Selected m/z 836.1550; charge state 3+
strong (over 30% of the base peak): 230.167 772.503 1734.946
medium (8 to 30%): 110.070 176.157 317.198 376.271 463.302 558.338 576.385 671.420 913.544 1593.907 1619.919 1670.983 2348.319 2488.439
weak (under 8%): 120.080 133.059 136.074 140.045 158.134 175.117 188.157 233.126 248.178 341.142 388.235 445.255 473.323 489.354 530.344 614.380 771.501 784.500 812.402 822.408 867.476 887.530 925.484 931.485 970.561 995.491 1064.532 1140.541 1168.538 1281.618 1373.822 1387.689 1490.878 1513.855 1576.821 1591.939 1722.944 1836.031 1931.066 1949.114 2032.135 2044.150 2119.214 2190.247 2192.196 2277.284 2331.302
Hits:
* [+229.1629]-SAGLILEGYK[+229.1629]EDPVLSK[+229.1629]: firm
Molecular formula: C106[13C]12H195N22[15N]3O33 | Backbone bonds with an ion: 15 of 16 | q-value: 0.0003 | Protein match: Uncharacterized protein (NEMVEDRAFT_v1g244127, A7SBG1) | Protein's organism: Nematostella vectensis | Measured neutral mass: 2505.443 Da
Fragment ions: imm. Y = 136.074, intact tag = 230.167, b1 = 317.198, y1 = 376.271, b2 = 388.235, b3 = 445.255, y2 = 463.302, a4 = 530.344, b4 = 558.338, y3 = 576.385, b5 = 671.420, y5 = 772.503, b6 = 784.500, y6 = 887.530, b7 = 913.544, b8 = 970.561, y8 = 1373.822, b10 = 1490.878, y10 = 1593.907, b11 = 1619.919, y11 = 1722.944, b12 = 1734.946, y12 = 1836.031, b14 = 1931.066, y13 = 1949.114, b15 = 2044.150, y15 = 2119.214, y16 = 2190.247

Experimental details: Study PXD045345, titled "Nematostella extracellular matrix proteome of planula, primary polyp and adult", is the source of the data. The sample was prepared from Nematostella vectensis. Conditions of this sample: material: decellularized mesoglea (extracellular matrix). Digest: trypsin. Run on Q Exactive.